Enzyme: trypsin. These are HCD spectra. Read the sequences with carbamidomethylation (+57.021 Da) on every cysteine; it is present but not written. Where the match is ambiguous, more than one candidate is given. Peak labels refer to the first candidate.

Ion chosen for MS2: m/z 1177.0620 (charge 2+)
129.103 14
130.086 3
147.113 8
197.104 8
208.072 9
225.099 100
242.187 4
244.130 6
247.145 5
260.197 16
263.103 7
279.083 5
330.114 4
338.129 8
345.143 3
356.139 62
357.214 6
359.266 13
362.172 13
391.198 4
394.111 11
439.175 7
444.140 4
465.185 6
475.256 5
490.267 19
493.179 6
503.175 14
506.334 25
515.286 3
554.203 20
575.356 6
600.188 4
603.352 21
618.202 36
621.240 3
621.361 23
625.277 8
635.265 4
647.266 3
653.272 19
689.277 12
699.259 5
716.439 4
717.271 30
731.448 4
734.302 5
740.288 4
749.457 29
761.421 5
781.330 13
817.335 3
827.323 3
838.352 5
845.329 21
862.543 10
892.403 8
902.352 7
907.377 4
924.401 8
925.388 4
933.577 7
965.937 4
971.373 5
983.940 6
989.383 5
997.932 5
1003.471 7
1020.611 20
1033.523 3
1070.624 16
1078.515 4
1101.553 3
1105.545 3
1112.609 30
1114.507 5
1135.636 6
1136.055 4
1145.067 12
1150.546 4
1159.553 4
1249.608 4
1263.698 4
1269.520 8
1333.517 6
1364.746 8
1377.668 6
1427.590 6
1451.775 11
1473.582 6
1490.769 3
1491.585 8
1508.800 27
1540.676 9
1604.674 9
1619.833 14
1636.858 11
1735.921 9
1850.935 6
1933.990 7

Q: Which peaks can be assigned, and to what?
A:
147.113  y1
260.197  y2
359.266  y3
506.334  y4
621.361  y5
749.457  y6
862.543  y7
933.577  y8
1020.611  y9
1135.636  y10
1263.698  y11
1364.746  y12
1451.775  y13
1508.800  y14
1636.858  y15
1735.921  y16
225.099  b2
356.139  b3
503.175  b4
618.202  b5
717.271  b6
845.329  b7
902.352  b8
989.383  b9
1333.517  b12
1491.585  b14
1604.674  b15
924.401  b17^2
997.932  b18^2
129.103  y1-H2O
130.086  y1-NH3
242.187  y2-H2O
603.352  y5-H2O
731.448  y6-H2O
1619.833  y15-NH3
1933.990  y18-CH4SO
338.129  b3-H2O
439.175  b4-CH4SO
554.203  b5-CH4SO
600.188  b5-H2O
653.272  b6-CH4SO
699.259  b6-H2O
781.330  b7-CH4SO
827.323  b7-H2O
838.352  b8-CH4SO
925.388  b9-CH4SO
971.373  b9-H2O
1269.520  b12-CH4SO
1427.590  b14-CH4SO
1473.582  b14-H2O
1540.676  b15-CH4SO
197.104  a2
689.277  a6
817.335  a7
1145.067  p-CH4SO^2
244.130  int. KD
247.145  int. FV
263.103  int. DF
279.083  int. MM(ox)
345.143  int. TQD
357.214  int. IKD
362.172  int. DFV
391.198  int. KDF
394.111  int. MM(ox)D
475.256  int. DFVL
490.267  int. KDFV
493.179  int. MM(ox)DV

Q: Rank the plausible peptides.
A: SHMM(ox)DVQGSTQDSAIKDFVLK (confidence 99%)